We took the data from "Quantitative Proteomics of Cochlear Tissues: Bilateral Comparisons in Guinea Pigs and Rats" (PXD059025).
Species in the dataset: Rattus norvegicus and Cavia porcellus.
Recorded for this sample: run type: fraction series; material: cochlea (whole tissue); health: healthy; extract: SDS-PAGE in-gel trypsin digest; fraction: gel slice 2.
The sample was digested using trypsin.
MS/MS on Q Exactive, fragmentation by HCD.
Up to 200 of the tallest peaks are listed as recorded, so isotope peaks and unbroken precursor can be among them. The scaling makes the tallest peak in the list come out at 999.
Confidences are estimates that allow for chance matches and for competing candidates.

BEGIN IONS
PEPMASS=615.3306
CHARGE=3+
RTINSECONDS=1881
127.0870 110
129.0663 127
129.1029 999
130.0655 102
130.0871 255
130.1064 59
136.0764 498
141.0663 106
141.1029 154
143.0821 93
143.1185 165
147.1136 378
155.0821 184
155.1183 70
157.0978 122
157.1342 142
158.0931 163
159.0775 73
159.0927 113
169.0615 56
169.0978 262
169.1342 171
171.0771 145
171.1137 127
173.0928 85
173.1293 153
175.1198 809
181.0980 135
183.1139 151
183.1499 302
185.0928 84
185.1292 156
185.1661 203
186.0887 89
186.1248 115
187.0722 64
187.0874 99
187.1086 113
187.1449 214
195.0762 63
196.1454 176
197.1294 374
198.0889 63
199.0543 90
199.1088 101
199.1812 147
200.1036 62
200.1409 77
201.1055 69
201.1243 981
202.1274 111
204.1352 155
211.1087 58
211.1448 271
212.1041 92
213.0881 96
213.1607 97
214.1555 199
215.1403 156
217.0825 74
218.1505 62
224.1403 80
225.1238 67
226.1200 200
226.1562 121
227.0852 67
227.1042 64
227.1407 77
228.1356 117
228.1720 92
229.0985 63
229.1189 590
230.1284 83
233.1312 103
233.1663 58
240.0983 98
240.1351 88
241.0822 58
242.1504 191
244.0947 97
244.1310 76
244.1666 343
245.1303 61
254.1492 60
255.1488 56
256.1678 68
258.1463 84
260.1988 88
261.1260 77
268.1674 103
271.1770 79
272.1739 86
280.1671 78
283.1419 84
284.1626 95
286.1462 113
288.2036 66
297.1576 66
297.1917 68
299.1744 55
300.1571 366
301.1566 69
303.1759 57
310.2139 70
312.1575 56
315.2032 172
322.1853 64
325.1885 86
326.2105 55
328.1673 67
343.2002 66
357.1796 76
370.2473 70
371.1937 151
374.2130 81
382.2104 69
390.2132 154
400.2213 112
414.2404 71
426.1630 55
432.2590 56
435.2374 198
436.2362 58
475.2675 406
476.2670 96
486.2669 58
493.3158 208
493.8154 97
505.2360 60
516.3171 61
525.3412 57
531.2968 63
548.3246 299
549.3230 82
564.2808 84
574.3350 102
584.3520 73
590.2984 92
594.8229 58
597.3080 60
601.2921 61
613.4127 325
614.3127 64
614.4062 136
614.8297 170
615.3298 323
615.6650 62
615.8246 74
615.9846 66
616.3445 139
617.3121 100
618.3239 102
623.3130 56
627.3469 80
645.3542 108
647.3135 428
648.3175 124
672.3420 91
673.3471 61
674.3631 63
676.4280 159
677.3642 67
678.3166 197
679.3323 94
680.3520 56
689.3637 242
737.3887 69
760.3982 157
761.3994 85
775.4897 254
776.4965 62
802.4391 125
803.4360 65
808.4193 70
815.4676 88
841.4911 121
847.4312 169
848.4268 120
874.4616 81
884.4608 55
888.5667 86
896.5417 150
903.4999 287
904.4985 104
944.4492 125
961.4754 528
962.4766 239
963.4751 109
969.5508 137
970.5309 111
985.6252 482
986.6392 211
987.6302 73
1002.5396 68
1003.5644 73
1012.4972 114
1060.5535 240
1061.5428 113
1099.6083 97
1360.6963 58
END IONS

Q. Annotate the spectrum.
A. [(175.1198, "y1 +R"), (303.1759, "y2 +Q"), (374.2130, "y3 +A"), (475.2675, "y4 +T"), (590.2984, "y5 +D"), (647.3135, "y6 +G"), (760.3982, "y7 +L"), (847.4312, "y8 +S"), (961.4754, "y9 +N"), (1060.5535, "y10 +V"), (594.8229, "y11 2+ +K"), (1360.6963, "y13 +GD"), (737.3887, "y14 2+ +L"), (229.1189, "b2 +DL"), (300.1571, "b3 +A"), (371.1937, "b4 +A"), (158.0931, "y1-NH3"), (944.4492, "y9-NH3"), (211.1087, "b2-H2O"), (201.1243, "a2"), (343.2002, "a4"), (240.1351, "int SLG-H2O"), (242.1504, "int ALG"), (256.1678, "int LAA"), (258.1463, "int SLG"), (357.1796, "int ALGD"), (400.2213, "int GDKV"), (202.1274, "a2 isotope"), (476.2670, "y4 isotope"), (648.3175, "y6 isotope"), (761.3994, "y7 isotope"), (848.4268, "y8 isotope"), (962.4766, "y9 isotope"), (963.4751, "y9 2nd isotope")]

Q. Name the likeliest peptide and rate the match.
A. DLAALGDKVNSLGDTAQR
P(correct): 99%

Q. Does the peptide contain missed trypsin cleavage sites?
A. Missed cleavage count: 1; located after K8.

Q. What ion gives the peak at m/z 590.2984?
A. The signal at m/z 590.2984 corresponds to y5, namely the last 5 residues (DTAQR), charge 1+.

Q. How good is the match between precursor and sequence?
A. m/z calculated: 615.3218. Resulting error: +14.3 ppm.